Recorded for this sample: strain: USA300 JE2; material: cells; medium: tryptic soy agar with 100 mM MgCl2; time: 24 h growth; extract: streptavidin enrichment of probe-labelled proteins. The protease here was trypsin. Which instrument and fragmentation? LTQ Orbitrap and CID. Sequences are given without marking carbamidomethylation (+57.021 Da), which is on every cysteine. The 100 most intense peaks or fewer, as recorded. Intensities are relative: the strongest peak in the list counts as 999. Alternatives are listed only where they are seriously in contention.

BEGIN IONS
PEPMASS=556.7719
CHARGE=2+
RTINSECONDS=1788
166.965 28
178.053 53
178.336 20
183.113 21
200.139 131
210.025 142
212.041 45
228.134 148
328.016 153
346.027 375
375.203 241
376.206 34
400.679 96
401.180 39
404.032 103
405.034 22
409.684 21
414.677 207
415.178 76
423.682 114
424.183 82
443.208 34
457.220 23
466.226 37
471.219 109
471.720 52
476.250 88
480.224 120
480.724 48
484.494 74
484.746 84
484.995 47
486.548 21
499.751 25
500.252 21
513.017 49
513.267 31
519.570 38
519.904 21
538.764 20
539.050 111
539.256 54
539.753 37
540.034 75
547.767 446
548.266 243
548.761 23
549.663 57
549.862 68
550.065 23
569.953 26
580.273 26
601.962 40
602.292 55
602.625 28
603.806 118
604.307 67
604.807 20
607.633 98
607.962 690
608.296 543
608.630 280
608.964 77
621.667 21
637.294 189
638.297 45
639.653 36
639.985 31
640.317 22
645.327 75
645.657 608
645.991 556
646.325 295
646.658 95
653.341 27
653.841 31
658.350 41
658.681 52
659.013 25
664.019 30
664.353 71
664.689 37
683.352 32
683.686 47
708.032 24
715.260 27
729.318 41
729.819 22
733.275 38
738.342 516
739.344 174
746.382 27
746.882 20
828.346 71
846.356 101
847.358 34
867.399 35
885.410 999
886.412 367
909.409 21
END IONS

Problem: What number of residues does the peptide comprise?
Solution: The peptide is 10 residues long.

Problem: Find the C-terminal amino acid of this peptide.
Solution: Residue: lysine (K).

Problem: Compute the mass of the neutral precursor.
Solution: Evaluating 2 × (m/z − 1.00728) gives 1111.529 Da.

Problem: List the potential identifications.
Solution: NLFTGDNFGK, probability 0.99

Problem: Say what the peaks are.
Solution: y5 580.27; y6 +G 637.29; y7 +T 738.34; y8 +F 885.41; y8^2+ 443.21; y9^2+ +L 499.75; b2 +NL 228.13; b3 +F 375.20; b4 +T 476.25; b8 909.41; y8-H2O 867.40; a2 200.14; p-H2O^2+ 547.77; b3 iso1 376.21; y9^2+ iso1 500.25; p-H2O^2+ iso1 548.27; y6 iso1 638.30; y7 iso1 739.34; y8 iso1 886.41

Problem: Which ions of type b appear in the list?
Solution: b2, b3, b4 and b8.